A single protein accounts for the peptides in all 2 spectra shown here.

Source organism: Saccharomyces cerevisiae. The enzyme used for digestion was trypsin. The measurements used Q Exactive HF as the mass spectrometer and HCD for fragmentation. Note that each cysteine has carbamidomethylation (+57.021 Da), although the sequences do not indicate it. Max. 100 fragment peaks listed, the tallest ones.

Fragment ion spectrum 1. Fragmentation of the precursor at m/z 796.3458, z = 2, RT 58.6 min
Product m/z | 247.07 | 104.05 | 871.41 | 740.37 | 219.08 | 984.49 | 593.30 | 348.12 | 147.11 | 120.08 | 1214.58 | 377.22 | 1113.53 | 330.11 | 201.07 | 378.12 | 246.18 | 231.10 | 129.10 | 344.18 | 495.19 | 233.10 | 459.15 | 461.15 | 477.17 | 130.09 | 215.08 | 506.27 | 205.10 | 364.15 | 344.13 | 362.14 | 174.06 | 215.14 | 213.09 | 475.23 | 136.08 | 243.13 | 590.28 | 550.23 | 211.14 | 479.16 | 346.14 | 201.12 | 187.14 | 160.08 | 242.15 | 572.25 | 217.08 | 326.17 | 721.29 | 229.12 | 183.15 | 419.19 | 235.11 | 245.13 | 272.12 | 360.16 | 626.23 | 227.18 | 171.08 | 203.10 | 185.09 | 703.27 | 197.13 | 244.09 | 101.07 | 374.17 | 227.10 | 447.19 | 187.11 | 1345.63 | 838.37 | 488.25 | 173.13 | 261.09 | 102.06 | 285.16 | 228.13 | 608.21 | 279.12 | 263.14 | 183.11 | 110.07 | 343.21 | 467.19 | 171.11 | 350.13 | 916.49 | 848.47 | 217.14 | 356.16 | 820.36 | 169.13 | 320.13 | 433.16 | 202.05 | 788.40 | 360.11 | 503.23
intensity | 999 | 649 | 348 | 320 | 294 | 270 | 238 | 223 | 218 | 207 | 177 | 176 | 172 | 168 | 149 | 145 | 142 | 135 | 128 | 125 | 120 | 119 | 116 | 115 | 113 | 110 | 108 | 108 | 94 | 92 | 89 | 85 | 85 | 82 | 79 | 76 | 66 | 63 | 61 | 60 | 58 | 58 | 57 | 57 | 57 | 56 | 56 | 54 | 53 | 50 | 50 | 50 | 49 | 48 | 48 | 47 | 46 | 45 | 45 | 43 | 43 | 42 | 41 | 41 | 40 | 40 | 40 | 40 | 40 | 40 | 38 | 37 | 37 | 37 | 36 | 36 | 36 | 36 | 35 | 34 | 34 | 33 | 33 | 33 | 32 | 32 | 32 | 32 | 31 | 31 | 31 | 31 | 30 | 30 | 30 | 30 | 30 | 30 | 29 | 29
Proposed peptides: {"MDMTELMFSEMVK": "99%"}
Peaks accounted for:
ion	m/z
immonium E	102.06
immonium M	104.05
immonium F	120.08
y1-H2O	129.10
y1-NH3	130.09
y1	147.11
int TE-CO	203.10
int MT-CO	205.10
int TE-H2O	213.09
int MT-H2O	215.08
int EL-CO	215.14
int SE	217.08
int LM-CO	217.14
a2	219.08
int TE	231.10
int MT	233.10
int FS	235.11
int EL	243.13
int LM	245.13
y2	246.18
b2	247.07
int EM	261.09
int MF	279.12
int TEL-H2O	326.17
int DMT-H2O	330.11
int MTE-H2O	344.13
int TEL	344.18
int FSE-H2O	346.14
int DMT	348.12
b3-H2O	360.11
int EMV	360.16
int MTE	362.14
int FSE	364.15
int ELM	374.17
y3	377.22
b3	378.12
int SEMV	447.19
b4-H2O	461.15
int MTEL	475.23
b4	479.16
y4-H2O	488.25
int MFSE	495.19
y4	506.27
y5	593.30
b5	608.21
b6	721.29
y6	740.37
y7	871.41
y8	984.49
y9	1113.53
y10	1214.58
y11	1345.63

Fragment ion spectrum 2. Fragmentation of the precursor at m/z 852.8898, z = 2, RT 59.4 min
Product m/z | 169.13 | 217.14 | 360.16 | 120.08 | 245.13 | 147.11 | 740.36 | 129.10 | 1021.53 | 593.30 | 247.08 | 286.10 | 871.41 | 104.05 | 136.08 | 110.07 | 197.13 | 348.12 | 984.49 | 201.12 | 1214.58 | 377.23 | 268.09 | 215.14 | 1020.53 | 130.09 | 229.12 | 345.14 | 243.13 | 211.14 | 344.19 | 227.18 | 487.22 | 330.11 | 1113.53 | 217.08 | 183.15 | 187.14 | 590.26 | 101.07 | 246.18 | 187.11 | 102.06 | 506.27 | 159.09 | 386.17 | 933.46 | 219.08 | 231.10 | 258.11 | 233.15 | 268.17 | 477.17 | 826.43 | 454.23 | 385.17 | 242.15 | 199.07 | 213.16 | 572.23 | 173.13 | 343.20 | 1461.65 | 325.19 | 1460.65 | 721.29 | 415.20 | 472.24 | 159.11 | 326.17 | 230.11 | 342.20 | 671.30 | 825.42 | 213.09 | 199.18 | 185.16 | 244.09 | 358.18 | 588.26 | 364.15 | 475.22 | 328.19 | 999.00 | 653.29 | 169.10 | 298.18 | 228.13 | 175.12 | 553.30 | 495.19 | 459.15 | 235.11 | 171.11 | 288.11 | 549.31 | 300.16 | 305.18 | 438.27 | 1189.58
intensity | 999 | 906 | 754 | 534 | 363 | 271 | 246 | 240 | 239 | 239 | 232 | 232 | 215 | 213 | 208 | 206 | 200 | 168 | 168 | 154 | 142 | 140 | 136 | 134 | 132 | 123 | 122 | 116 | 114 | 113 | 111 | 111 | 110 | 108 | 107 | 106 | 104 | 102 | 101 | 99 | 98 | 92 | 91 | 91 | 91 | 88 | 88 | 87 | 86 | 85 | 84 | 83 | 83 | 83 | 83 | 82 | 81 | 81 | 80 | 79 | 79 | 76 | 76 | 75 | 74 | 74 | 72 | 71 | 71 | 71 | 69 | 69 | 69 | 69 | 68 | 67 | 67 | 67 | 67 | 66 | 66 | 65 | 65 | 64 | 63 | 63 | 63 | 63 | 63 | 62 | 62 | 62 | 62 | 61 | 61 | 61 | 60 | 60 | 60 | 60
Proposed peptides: {"LMDMTELMFSEMVK": "99%"}
Peaks accounted for:
ion	m/z
immonium E	102.06
immonium M	104.05
immonium F	120.08
y1-H2O	129.10
y1-NH3	130.09
y1	147.11
a2	217.14
b2	245.13
y2	246.18
int DMT-H2O	330.11
int DMT	348.12
b3	360.16
int FSE	364.15
y3	377.23
int MTEL	475.22
int DMTE	477.17
int MFSE	495.19
y4	506.27
y5	593.30
b6	721.29
y6	740.36
y7	871.41
y8	984.49
y9	1113.53
y10	1214.58
y12	1460.65
y12 isotope	1461.65

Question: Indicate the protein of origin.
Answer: Lysine--tRNA ligase, cytoplasmic (KRS1, P15180).

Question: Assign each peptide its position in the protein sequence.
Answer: LMDMTELMFSEMVK (353-366), MDMTELMFSEMVK (354-366).

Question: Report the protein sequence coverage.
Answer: 14 of 591 residues, which is 2%.